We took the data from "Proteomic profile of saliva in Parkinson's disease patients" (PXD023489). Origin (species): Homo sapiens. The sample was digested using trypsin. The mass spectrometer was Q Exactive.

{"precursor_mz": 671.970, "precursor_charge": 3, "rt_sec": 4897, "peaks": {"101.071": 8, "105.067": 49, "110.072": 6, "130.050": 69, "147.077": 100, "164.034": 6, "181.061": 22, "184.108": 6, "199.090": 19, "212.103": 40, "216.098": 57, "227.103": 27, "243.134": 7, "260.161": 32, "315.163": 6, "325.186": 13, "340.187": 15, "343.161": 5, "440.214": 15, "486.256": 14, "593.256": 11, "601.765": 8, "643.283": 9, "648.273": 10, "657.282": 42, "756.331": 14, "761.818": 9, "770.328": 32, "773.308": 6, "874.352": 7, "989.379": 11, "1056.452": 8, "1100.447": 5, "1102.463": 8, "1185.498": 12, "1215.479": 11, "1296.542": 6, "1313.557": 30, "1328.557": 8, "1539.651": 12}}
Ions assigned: y1 (147.08), y2 (260.16), y4 (486.26), b2 (216.10), y1-NH3 (130.05), y2-NH3 (243.13), internal PNL (325.19), internal PEL (340.19), internal NLD (343.16), internal PNLD (440.21), imm. Q (101.07), imm. H (110.07)
Candidates, best first:
1. SQPNLDTC[+57.0215]AFHEQPELQ (probable)
Monoisotopic mass: 2012.8898 Da
Matched intensity: 44%
Bond coverage: 4 of 16
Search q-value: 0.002
Neutral mass: 2012.888 Da
Specificity: one end was not made by the enzyme